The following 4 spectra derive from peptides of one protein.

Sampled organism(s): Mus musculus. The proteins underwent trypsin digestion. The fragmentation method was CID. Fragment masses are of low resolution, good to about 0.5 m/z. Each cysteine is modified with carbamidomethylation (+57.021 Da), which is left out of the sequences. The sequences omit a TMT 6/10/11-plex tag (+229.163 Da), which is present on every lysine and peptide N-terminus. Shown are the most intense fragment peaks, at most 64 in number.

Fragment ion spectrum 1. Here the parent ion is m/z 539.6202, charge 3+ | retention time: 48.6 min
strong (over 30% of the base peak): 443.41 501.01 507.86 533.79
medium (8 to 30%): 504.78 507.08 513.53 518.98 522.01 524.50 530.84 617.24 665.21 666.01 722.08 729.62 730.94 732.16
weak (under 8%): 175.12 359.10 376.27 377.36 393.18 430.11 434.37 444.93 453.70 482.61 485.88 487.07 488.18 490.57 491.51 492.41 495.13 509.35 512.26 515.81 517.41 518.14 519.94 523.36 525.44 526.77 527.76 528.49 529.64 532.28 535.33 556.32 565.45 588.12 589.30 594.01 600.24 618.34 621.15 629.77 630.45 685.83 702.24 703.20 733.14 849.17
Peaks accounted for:
mz,ion
175.12,y1 +R
430.11,y4 +AAI
600.24,y6 +VA
443.41,y8 2+ +RE
488.18,b2 +EE
617.24,b3 +E
732.16,b4 +D
665.21,b10 2+
722.08,b11 2+ +I
589.30,a3
501.01,y9 2+ or y5
533.79,precursor-H2O 3+
618.34,b3 13C
733.14,b4 13C
Peptide call: EEEDREVAAAIR 99%

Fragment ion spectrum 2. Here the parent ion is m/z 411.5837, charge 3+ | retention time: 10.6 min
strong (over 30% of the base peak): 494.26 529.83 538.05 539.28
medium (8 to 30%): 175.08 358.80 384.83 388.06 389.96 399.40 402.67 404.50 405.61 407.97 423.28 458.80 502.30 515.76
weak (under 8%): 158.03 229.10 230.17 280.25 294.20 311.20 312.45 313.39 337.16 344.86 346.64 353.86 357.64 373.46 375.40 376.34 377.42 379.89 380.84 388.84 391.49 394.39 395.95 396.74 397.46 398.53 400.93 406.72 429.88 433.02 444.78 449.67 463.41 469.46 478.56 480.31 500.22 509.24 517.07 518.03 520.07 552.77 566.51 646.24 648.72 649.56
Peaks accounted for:
mz,ion
175.08,y1 +R
388.06,y4 +AAA
517.07,y5 +E
646.24,y6 +E
358.80,b2 2+ +KE
423.28,b3 2+ +E
458.80,b4 2+ +A
494.26,b5 2+ +A
529.83,b6 2+ +A
518.03,y5 13C
Peptide call: KEEAAAR 99%

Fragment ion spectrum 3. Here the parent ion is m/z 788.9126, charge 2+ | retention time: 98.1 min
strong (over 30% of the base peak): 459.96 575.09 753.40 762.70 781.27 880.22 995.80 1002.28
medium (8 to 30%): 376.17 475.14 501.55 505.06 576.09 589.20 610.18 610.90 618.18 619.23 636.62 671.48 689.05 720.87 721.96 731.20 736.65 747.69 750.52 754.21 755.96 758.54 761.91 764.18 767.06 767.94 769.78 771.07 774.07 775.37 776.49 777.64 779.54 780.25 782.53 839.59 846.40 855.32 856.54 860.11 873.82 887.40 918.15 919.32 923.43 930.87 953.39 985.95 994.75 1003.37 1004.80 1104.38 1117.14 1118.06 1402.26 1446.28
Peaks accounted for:
mz,ion
855.32,y8
1002.28,y9 +F
501.55,y9 2+
459.96,b2 +DD
575.09,b3 +D
721.96,b4 +F
576.09,b3 13C
1003.37,y9 13C
Peptide call: DDDFPSLQAIAR 98%

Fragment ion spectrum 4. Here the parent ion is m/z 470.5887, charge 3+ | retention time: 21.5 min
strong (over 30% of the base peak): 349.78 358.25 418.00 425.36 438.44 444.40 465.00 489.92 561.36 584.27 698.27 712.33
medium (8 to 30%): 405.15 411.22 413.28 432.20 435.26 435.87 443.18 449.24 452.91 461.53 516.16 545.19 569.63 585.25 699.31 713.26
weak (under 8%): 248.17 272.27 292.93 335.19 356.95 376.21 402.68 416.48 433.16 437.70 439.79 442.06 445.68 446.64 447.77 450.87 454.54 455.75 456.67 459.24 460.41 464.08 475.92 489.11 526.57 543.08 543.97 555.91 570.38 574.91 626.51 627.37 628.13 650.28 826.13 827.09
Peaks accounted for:
mz,ion
432.20,y3 +CPR
561.36,y4 +E
698.27,y5 +H
349.78,y5 2+
358.25,b1 +Q
584.27,b3 +LL
712.33,b4 +Q
425.36,b5 2+ +H
489.92,b6 2+ +E
569.63,b7 2+ +C
443.18,a2
465.00,precursor-H2O 3+
433.16,y3 13C
585.25,b3 13C
699.31,y5 13C
713.26,b4 13C
Peptide call: QLLQHECPR 99%

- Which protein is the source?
  E3 ubiquitin-protein ligase ZNF598 (Znf598, Q80YR4).

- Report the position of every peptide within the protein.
  QLLQHECPR (111-119), EEEDREVAAAIR (337-348), KEEAAAR (373-379), DDDFPSLQAIAR (894-905).

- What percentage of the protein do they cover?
  40 out of 908 residues (4%).